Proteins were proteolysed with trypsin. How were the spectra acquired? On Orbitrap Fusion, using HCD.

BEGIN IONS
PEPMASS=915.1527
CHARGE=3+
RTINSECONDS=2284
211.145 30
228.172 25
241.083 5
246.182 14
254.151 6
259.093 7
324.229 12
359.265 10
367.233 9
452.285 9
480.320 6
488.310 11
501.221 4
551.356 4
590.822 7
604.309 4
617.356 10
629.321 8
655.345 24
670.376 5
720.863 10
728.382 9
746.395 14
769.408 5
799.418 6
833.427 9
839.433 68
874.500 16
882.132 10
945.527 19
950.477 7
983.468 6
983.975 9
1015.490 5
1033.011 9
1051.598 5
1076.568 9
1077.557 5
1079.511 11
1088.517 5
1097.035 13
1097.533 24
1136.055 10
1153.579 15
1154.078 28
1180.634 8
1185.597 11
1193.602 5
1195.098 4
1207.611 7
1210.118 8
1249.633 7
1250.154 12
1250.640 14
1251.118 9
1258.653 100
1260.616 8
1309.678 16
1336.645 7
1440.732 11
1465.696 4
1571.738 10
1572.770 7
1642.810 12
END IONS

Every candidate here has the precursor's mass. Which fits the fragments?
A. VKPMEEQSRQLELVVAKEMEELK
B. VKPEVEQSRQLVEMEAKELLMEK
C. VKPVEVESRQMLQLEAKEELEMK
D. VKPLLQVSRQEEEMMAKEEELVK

Option D: VKPLLQVSRQEEEMMAKEEELVK. In terms of matched b and y ions, the counts are 4 for A, 3 for B, 3 for C and 20 for D.

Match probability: 0.99
Peaks accounted for:
  1258.653 y21(2+)
  839.433 y21(3+)
  211.145 b2-NH3
  1154.078 y19(2+) 13C
  228.172 b2
  1097.533 y18(2+) 13C
  945.527 y8
  874.500 y7
  1153.579 y19(2+)
  246.182 y2
  746.395 y6
  1097.035 y18(2+)
  324.229 int(PLL)
  488.310 y4
  359.265 y3
  617.356 y5
  882.132 y22(3+)
  1033.011 y17(2+)
  728.382 y6-H2O
  1076.568 y9
  452.285 int(PLLQ)
  983.975 y16(2+) 13C
  1210.118 y20(2+)
  1249.633 b21(2+)
  1207.611 y10
  259.093 int(EE)
  1336.645 y11
  983.468 y16(2+)
  1088.517 y18-NH3(2+)
  241.083 int(EE-H2O)
  604.309 y10(2+)
  1465.696 y12
  551.356 int(PLLQV)
  501.221 int(EEEL)